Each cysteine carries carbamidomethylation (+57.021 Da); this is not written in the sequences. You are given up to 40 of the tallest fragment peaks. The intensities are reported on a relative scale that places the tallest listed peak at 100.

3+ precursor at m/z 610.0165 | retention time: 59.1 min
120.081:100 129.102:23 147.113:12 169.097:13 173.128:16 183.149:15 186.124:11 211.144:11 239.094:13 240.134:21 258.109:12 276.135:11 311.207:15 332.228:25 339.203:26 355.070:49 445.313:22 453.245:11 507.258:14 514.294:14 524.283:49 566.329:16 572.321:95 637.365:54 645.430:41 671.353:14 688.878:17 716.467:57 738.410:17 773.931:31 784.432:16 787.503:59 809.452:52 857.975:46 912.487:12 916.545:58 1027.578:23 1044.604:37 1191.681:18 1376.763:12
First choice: IPAAVNAFQEAASLLGKK
Reliability: very strong
Alternative assignments: nothing close
Precursor error: +1.2 ppm
Explained intensity: 90%
Source protein: Nuclear autoantigenic sperm protein (NASP, P49321)
Taxon: Homo sapiens
Neutral mass: 1827.028 Da
Order not fixed by the main ion series: S13-L14, G16-K17
Marked peaks:
- y1 +K, 147.113
- y3 +GK, 332.228
- y4 +L, 445.313
- y6 +SL, 645.430
- y7 +A, 716.467
- y8 +A, 787.503
- y9 +E, 916.545
- y10 +Q, 1044.604
- y11 +F, 1191.681
- y13 +NA, 1376.763
- y13++, 688.878
- y14++ +V, 738.410
- y15++ +A, 773.931
- y16++ +A, 809.452
- y17++ +P, 857.975
- y17+++, 572.321
- b2 +IP, 211.144
- b6, 566.329
- b7 +A, 637.365
- b8 +F, 784.432
- b9 +Q, 912.487
- y1-H2O, 129.102
- y10-NH3, 1027.578
- y10-NH3++, 514.294
- a2, 183.149
- PA internal, 169.097
- GK internal, 186.124
- PAA internal, 240.134
- QE internal, 258.109
- FQ internal, 276.135
- PAAV internal, 339.203
- PAAVN internal, 453.245
- PAAVNA internal, 524.283
- immonium F, 120.081

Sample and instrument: The sample was sourced from Homo sapiens. Fragmentation: HCD.